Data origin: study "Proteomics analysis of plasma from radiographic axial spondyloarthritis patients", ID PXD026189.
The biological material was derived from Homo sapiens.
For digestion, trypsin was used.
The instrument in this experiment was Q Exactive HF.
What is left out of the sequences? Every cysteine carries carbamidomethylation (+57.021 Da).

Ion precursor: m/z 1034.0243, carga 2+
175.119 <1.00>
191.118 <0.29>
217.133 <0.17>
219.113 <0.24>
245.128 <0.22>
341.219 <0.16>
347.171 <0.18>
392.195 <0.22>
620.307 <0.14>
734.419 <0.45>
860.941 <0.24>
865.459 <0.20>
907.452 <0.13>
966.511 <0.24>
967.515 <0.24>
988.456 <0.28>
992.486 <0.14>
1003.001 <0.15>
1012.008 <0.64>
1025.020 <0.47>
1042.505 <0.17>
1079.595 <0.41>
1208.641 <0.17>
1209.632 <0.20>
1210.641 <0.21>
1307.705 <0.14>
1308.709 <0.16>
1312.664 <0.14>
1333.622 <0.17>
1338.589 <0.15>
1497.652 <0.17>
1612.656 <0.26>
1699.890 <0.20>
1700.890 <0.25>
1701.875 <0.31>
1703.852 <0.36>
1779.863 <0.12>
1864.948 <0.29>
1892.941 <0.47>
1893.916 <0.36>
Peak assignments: no assignments
Top hit: unidentified
Measured neutral mass: 2066.034 Da